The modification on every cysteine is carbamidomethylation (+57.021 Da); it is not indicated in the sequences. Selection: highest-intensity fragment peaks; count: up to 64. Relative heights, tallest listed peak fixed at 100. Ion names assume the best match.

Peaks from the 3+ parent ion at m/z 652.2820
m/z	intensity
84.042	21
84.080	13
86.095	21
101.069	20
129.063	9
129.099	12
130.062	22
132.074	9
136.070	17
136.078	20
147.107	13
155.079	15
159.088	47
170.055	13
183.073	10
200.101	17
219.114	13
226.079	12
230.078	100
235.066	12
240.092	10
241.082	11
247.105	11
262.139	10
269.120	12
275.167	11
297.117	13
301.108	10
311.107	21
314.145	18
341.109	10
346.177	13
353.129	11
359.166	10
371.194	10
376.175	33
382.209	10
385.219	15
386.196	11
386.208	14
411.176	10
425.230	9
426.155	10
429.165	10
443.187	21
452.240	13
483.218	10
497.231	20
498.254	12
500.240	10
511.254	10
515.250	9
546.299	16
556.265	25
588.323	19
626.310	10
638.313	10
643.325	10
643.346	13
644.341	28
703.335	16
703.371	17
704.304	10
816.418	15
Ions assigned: 262.139 y2 +DK, 546.299 y5 +GIN, 643.346 y6 +P, 311.107 b2 +YM[Oxidation], 626.310 y6-NH3, 247.105 b2-CH4SO, 346.177 b3-CH4SO, 84.080 K-NH3 immonium, 86.095 L/I immonium, 136.078 Y immonium
First choice: YM[Oxidation]VENDWEDNPGINDK, 0.90
PTMs: oxidation on M2 | Chemical formula: C83H119N21O32S | Mass error: +9.8 ppm | Intensity explained: 14% | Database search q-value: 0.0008 | Protein: Acetone carboxylase subunit alpha (AA977_03225, A0A1A9HBZ7) | Location: 108-123 | Neutral mass: 1953.824 Da | Order not shown by the fragments: Y1-M2, V3-N10, G12-N14, D15-K16

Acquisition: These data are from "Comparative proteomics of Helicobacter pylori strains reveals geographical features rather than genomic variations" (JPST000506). Sample details: organism: Helicobacter pylori. The peptides result from digestion with trypsin.